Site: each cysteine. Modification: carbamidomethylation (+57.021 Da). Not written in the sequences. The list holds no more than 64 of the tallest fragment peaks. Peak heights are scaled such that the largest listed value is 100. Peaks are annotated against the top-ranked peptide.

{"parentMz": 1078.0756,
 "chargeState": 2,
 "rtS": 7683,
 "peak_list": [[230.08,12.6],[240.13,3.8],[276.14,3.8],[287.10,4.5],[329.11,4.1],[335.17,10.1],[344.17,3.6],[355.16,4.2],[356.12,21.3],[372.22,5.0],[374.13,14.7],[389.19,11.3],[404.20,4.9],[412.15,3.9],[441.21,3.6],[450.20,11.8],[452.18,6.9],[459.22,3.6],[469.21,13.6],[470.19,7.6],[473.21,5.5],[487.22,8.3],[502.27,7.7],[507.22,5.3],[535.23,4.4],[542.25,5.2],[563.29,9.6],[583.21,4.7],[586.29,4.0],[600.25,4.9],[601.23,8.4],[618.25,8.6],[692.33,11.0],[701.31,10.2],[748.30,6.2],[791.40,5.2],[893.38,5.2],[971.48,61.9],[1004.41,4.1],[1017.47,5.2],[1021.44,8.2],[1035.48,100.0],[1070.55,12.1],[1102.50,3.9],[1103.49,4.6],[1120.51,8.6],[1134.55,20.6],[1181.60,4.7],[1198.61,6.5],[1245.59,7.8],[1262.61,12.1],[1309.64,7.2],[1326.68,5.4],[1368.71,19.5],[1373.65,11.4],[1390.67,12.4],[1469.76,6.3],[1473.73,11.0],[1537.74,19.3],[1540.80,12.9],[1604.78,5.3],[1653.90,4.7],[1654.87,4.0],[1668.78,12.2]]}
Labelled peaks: {"y13": 1368.71, "y14 +T": 1469.76, "y15 +A": 1540.80, "b3 +M(ox)LQ": 389.19, "b4 +L": 502.27}
First choice: M(ox)LQLIATPSNALADEPVSIR
ID confidence: high
Alternative assignments: none
Mods: oxidation on M1
Calculated mass: 2154.1355 Da
Error: +0.6 ppm
Matched intensity: 9%
Bond coverage: 5 of 19
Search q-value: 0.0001
Stretches of unproven order: M1-Q3, P8-R20

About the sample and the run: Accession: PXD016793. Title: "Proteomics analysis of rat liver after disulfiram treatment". Taxon: Rattus norvegicus. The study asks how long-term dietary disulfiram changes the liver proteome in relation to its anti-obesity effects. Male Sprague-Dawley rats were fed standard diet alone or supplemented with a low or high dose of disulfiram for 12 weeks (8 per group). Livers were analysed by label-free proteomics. Conditions of this sample: strain: Sprague-Dawley; material: liver; treatment: disulfiram; dose: 100 mg/kg body weight; medium: standard diet; time: 12 weeks. The protease here was trypsin. Instrument = Q Exactive; fragmentation = HCD.